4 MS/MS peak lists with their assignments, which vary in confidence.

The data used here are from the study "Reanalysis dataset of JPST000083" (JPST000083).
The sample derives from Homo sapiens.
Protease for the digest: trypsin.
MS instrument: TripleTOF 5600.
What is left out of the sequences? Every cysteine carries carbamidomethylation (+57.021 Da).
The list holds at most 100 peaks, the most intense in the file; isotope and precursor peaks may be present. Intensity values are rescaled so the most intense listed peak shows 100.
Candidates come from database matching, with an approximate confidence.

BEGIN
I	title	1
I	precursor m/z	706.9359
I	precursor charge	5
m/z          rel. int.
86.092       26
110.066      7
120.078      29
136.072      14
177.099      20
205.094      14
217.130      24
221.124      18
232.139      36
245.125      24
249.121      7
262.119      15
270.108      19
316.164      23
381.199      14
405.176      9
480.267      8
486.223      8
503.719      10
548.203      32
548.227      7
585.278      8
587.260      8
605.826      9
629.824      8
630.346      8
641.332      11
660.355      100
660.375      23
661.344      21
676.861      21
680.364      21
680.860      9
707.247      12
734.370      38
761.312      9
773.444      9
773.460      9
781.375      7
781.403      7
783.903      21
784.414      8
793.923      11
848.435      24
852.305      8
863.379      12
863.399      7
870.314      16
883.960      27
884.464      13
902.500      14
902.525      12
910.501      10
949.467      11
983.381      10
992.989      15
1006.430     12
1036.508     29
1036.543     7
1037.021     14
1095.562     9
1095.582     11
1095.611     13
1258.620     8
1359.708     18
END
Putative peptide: DGSCSAEYIPFAPGDYDVNITYGGAHIPGSPFR
Certainty: tentative, 60%
Precursor neutral mass: 3529.643 Da
Fragment ions: Imm-F at 120.078 | y4-NH3(2+) at 245.125 | int(PGDYD) at 548.203 | y12(2+) at 629.824 | y6 at 660.355 | y7 at 773.444 | y15(2+) at 793.923 | b8-H2O at 852.305 | b8 at 870.314 | y8 at 910.501 | b9 at 983.381 | y11 at 1095.562 | y12 at 1258.620 | y13 at 1359.708

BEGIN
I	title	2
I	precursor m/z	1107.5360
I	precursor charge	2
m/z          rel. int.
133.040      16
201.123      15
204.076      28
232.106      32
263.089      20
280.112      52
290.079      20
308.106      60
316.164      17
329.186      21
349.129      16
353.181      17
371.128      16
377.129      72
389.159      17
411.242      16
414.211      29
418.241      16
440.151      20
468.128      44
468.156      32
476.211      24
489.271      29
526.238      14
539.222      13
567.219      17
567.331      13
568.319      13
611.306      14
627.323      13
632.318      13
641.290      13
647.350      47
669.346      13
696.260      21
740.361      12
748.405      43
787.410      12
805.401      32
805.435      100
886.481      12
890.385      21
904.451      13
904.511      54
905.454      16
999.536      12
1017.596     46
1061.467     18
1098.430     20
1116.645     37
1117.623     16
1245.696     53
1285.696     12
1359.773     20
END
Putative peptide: CFCVECLEVLVGTGTAAEAK
Certainty: good, 90%
Calculated monoisotopic mass: 2213.0167 Da
Source protein: DNA (cytosine-5)-methyltransferase 3B (DNMT3B, Q9UBC3)
Precursor neutral mass: 2213.057 Da
Residues the ladder does not order: C1-F2, V4-E5, C6-L7, V9-V11, G12-T13, G14-T15, A16-K20
Fragment ions: y2-NH3 at 201.123 | a2 at 280.112 | b2 at 308.106 | y3-H2O at 329.186 | a3 at 440.151 | b3 at 468.128 | y5 at 489.271 | y7 at 647.350 | b5 at 696.260 | y9-H2O at 787.410 | y9 at 805.401 | y10-H2O at 886.481 | y11-H2O at 999.536 | b8 at 1098.430 | y12 at 1116.645 | y13 at 1245.696

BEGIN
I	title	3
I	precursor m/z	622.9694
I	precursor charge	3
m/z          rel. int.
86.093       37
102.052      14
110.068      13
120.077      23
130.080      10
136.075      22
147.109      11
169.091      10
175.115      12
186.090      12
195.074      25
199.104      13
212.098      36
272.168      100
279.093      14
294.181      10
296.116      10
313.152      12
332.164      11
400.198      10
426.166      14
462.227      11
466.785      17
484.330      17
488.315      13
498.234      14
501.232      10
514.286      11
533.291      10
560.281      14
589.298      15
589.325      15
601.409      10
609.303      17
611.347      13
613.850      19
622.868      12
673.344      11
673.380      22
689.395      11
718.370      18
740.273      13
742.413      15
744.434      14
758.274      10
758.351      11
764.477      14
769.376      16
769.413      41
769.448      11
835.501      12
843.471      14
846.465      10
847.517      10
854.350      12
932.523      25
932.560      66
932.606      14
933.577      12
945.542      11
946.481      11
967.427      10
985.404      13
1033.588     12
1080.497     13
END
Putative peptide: QPEECNLNLPVWDPR
Certainty: good, 90%
Calculated monoisotopic mass: 1865.8730 Da
Source protein: Poly(A) polymerase alpha (PAPOLA, P51003)
Precursor neutral mass: 1865.886 Da
Residues the ladder does not order: Q1-N6, L7-N8, P10-D13, P14-R15
Fragment ions: y2 at 272.168 | b6-H2O at 740.273 | b6 at 758.274 | y6 at 769.413 | b7-NH3 at 854.350 | b8 at 985.404 | b9-H2O at 1080.497

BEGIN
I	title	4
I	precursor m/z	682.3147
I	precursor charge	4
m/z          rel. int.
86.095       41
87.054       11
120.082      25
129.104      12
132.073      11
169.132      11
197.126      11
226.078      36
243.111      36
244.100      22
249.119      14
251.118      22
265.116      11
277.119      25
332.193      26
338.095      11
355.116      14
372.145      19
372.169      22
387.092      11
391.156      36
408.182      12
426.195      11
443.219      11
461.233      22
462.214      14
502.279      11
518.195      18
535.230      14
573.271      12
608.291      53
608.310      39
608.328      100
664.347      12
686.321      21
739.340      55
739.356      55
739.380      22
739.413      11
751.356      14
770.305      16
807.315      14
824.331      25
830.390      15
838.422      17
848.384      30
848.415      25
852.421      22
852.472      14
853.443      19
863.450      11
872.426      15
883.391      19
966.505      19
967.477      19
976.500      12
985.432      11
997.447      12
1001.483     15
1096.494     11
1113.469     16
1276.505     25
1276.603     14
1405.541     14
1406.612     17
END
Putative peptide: NQEYETLDHLECDLNLMFENAK
Certainty: good, 90%
Calculated monoisotopic mass: 2725.2000 Da
Source protein: Protein polybromo-1 (PBRM1, Q86U86)
Precursor neutral mass: 2725.230 Da
Residues the ladder does not order: N1-Q2, E5-D13, L14-N15, N20-K22
Fragment ions: Imm-L/I at 86.095 | a1 at 87.054 | Imm-F at 120.082 | b2-NH3 at 226.078 | b2 at 243.111 | y3 at 332.193 | b3 at 372.145 | int(FEN) at 391.156 | y4-H2O at 443.219 | y4 at 461.233 | b4-NH3 at 518.195 | y5 at 608.310 | y6 at 739.340 | b13(2+) at 824.331 | y7 at 852.421 | b16-H2O(2+) at 985.432 | y18(2+) at 1096.494 | b9-NH3 at 1113.469